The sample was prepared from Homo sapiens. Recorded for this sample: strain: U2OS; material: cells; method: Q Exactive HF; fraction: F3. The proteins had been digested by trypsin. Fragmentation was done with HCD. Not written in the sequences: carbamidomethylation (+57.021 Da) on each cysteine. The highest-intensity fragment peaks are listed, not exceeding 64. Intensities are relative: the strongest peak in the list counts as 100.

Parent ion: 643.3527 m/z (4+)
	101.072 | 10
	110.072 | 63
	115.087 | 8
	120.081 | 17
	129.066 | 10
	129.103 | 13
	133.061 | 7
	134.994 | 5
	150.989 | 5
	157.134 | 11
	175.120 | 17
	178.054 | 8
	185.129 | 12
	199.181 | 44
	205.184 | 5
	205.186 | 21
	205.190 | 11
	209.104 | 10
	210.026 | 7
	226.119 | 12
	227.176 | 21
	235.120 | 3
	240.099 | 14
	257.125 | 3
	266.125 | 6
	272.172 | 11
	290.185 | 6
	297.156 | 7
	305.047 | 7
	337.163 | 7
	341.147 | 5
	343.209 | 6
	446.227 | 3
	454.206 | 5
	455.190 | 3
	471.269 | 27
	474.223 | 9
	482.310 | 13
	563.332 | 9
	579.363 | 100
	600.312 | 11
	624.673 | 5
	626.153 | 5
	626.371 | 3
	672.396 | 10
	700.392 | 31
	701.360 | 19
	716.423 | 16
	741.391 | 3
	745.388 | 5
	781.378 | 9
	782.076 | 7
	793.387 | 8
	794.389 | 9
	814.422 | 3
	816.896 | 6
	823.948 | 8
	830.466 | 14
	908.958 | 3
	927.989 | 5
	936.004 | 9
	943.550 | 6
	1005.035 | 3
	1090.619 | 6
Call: LLAHQHPQAIN[+0.9840]QQFLNHPPIPR - 30%; else LLAHQHPQ[+0.9840]AINQQFLNHPPIPR - 25%; else LLAHQHPQAINQ[+0.9840]QFLNHPPIPR - 25%; else LLAHQHPQAINQQ[+0.9840]FLNHPPIPR - 20%
Protein match: DNA-binding protein SATB2 (SATB2, Q9UPW6)
Position in protein: 326-347
Protein's organism: Homo sapiens
Measured neutral mass: 2569.382 Da
Identified fragments for the leading candidate:
ion	m/z
y5	579.36
imm H	110.07
a2	199.18
b6	700.39
b2	227.18
imm F	120.08
y1	175.12
y6	716.42
y7	830.47
y4	482.31
internal PQ	226.12
internal LA	185.13
y2	272.17
internal LA-28	157.13
internal AH	209.10
a6	672.40
imm Q	101.07
y16^2	936.00
b5	563.33
internal AHQH	474.22
y20^3	782.08
internal AHQ	337.16
internal PQA	297.16
y9	1090.62
y8	943.55
internal HQ	266.13
y5^2	290.19
b16^2	927.99
internal QQ	257.13
internal HP	235.12
b14^2	814.42